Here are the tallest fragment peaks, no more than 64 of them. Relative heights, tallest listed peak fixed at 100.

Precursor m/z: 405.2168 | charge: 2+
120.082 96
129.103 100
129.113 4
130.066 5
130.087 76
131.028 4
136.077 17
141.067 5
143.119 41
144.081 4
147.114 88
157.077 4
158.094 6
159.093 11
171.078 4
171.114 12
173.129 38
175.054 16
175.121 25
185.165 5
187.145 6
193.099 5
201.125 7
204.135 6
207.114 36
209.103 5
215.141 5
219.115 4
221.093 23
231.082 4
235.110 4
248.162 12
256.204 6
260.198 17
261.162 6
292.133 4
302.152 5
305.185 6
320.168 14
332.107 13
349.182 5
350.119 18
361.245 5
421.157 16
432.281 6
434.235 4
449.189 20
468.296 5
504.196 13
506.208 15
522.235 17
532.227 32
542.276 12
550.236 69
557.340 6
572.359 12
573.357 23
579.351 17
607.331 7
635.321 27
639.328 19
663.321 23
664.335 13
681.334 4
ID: [Formyl]-MAFATIK
Assignment confidence: 85%
Modified residues: formylation on the N-terminus
Calculated monoisotopic mass: 808.4153 Da
Matched intensity: 53%
Cleavages seen: 5 of 6
Precursor neutral mass: 808.419 Da
Stretches of unproven order: M1-A2
Ion assignments: 147.114 y1, 260.198 y2, 361.245 y3, 432.281 y4, 579.351 y5, 231.082 b2, 449.189 b4, 550.236 b5, 663.321 b6, 129.103 y1-H2O, 130.087 y1-NH3, 532.227 b5-H2O, 635.321 a6, 187.145 internal TI-CO, 215.141 internal TI, 219.115 internal AF, 120.082 imm(F)

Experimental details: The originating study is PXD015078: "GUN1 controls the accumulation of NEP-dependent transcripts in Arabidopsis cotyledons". The analysed material came from Arabidopsis thaliana. Peptides were generated by digestion with trypsin. Instrument of acquisition: Q Exactive.